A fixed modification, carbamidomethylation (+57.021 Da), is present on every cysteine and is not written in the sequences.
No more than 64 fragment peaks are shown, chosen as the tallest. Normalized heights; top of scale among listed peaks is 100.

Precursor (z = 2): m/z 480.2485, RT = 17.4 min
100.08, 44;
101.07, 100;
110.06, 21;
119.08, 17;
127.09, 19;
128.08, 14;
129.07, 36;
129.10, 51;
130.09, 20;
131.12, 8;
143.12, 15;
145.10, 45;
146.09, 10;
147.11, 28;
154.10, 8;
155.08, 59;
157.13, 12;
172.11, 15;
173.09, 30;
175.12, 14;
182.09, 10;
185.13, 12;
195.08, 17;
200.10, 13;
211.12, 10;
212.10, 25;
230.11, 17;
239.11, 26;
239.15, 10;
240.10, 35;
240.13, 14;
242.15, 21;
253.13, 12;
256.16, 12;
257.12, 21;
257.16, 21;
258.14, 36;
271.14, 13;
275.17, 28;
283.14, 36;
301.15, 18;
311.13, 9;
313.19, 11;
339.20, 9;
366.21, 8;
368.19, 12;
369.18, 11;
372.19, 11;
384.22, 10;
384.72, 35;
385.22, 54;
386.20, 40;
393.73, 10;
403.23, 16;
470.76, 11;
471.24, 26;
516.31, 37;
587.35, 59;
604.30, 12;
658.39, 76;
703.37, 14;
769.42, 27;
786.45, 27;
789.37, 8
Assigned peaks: 101.07: a1, 175.12: y1, 239.11: b2-H2O, 240.10: b2-NH3, 257.12: b2, 471.24: p-H2O++, 604.30: y5, 703.37: y6
Top candidate: QQVNEVSR
Est. probability: 0.90
Modified residues: none | Calculated monoisotopic mass: 958.4832 Da | Error: -0.8 ppm | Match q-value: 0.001 | Precursor neutral mass: 958.482 Da
Another precursor seems to contribute: ATQAALQQK, charge 2, m/z 479.77; its peaks: 147.11: y1, 173.09: b2, 275.17: y2, 301.15: b3, 372.19: b4, 403.23: y3, 516.31: y4, 587.35: y5, 658.39: y6, 786.45: y7

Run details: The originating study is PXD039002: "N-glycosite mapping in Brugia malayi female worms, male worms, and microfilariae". This sample is of Brugia malayi origin. Sample details: material: microfilariae; time: microfilariae; treatment: PNGase F deglycosylation in 18O water; extract: total tryptic peptides (no enrichment). Cleavage enzyme: trypsin. Which instrument and fragmentation? Q Exactive and HCD.